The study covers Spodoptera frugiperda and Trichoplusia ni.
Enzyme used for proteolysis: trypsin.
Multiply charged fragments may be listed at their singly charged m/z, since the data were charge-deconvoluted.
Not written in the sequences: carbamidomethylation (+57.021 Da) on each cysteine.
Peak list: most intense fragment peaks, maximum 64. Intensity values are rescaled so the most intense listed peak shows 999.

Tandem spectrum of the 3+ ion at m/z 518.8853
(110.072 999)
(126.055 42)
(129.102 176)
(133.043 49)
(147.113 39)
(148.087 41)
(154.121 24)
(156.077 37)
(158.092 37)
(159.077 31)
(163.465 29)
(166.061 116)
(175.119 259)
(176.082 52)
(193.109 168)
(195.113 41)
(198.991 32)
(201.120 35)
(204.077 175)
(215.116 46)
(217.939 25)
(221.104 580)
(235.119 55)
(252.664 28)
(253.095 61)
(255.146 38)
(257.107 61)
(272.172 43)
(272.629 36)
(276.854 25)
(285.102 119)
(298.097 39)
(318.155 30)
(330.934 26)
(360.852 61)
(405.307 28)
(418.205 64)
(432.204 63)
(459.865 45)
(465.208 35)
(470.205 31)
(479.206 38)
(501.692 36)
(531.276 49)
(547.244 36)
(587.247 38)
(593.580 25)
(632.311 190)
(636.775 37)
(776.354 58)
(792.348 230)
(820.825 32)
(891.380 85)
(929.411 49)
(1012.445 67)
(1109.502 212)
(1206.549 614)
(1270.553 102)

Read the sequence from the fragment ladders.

Precursor m/z 518.8853, charge 3+, neutral mass 1553.634 Da.

y ladder as read from the C-terminus, with water plus a proton (19.018) as the base:
y1 175.119: +156.101 = R
y2 272.172: +97.053 = P
y3 432.204: +160.032 = C(+57.02)
y4 531.276: +99.072 = V
y5 632.311: +101.035 = T
y6 792.348: +160.037 = C(+57.02)
y7 929.411: +137.063 = H
y(n) 1270.553: +341.142 = unidentified residues
Last y -> MH+ (whole peptide): 284.09 = a gap (could be H + M(+15.99), in either order)

The b series is read from the N-terminus and starts from a proton (1.007):
b2 285.102: +284.095 = a gap (could be H + M(+15.99), in either order)
b4 479.206: +194.104 = maybe P + P

The complement of y 929.411 lies 147.03 from b 479.206: M(+15.99)

So far the sequence reads [284.095][194.104]M[Oxidation]HCTVCPR, with masses in place of the unread parts.

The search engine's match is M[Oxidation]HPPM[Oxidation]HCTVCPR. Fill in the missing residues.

M[Oxidation]H accounts for the 284.095 gap (calc. 284.094).
PP accounts for the 194.104 gap (calc. 194.106).
Calculated mass 1553.636 Da; observed 1553.634 Da.

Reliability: 0.99
Peak labels:
110.07 imm. H
133.04 imm. C(cam)
158.09 y1-NH3
175.12 y1
195.11 internal-PP
221.10 b2-CH4SO
235.12 internal-HP
255.15 y2-NH3
257.11 a2
272.17 y2
285.10 b2
298.10 internal-HC
318.16 b3-CH4SO
432.20 y3
465.21 y7^2
479.21 b4
531.28 y4
587.25 y9^2
632.31 y5
792.35 y6
929.41 y7
1012.45 y8-CH4SO
1109.50 y9-CH4SO
1206.55 y10-CH4SO
1270.55 y10